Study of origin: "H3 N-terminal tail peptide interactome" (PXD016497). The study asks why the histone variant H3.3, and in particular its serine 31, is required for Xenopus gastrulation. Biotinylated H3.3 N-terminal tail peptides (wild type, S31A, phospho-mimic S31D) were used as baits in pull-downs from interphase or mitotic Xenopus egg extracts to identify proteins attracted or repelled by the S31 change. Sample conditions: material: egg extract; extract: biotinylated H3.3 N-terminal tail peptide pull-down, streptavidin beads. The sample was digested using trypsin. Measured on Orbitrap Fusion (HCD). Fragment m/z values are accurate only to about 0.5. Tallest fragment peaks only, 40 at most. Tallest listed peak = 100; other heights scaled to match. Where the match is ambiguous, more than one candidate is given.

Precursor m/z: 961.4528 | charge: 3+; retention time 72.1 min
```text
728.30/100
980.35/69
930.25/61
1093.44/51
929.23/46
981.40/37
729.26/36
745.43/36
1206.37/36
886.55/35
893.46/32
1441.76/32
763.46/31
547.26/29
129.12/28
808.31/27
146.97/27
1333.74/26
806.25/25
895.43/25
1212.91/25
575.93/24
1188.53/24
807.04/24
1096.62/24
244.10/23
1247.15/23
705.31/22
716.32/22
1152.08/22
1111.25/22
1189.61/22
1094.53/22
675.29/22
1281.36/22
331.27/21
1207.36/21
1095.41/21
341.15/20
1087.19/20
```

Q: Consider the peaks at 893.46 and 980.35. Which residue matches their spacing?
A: Gap 86.89: serine (S), residue mass 87.03.

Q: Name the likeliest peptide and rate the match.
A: RIAEEEPM[Oxidation]DTDQGSTLLSSMQSEIAK, 99%

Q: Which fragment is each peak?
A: y1 at 146.97, y3 at 331.27, y5 at 547.26, y6 at 675.29, y7 at 806.25, y8 at 893.46, y9 at 980.35, y10 at 1093.44, y11 at 1206.37, b3 at 341.15, b6 at 728.30, b9 at 1087.19, b12++ at 716.32, b16++ at 895.43, b7-NH3 at 808.31, b16-H2O++ at 886.55, a1 or y1-H2O at 129.12, b10 or y11-H2O at 1188.53, b6 isotope at 729.26, y9 isotope at 981.40, y10 isotope at 1094.53, y11 isotope at 1207.36

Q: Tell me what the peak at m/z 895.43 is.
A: Ion b16++ is the peak at m/z 895.43: the first 16 residues (RIAEEEPMDTDQGSTL), charge 2+.

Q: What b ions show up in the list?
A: b3, b6, b9, b12 and b16.

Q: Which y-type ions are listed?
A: y1, y3, y5, y6, y7, y8, y9, y10 and y11.